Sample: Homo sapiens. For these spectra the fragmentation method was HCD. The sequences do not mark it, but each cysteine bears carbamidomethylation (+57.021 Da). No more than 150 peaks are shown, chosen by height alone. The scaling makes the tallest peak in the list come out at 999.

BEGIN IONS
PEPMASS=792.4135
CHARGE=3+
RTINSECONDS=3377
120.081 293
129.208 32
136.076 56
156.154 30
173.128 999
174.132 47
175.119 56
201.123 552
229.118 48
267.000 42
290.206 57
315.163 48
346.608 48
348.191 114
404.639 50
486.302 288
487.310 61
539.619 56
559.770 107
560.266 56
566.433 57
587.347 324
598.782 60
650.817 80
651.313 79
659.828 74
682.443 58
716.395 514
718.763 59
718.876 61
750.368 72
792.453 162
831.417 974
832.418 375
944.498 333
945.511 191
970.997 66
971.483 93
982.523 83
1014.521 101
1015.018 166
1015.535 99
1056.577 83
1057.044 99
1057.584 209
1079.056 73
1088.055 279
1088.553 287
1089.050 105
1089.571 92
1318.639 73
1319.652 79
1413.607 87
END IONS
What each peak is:
175.119 → y1
486.302 → y4
587.347 → y5
716.395 → y6
831.417 → y7
944.498 → y8
1057.584 → y9
750.368 → y13²⁺
970.997 → y17²⁺
1014.521 → y18²⁺
1088.055 → y19²⁺
201.123 → b2
348.191 → b3
1318.639 → b12
659.828 → b12²⁺
982.523 → y18-CH4SO²⁺
1079.056 → y19-H2O²⁺
650.817 → b12-H2O²⁺
173.128 → a2
229.118 → internal-ID
120.081 → immonium F
174.132 → a2 13C
651.313 → b12-H2O²⁺ 13C
832.418 → y7 13C
1015.018 → y18²⁺ 13C
1088.553 → y19²⁺ 13C
1089.050 → y19²⁺ 13C2
1319.652 → b12 13C
Leading candidate: SIFSTNLLHSAM[+15.9949]IIDETPLTR
Confidence: 0.99
Other contenders: none
Calculated monoisotopic mass: 2374.2202 Da; Precursor error: -0.7 ppm; Explained intensity: 79%; Bond coverage: 11 of 20; From protein: Transcription initiation factor TFIID subunit 2 (TAF2, Q6P1X5); Position in protein: 323-343; Observed mass: 2374.219 Da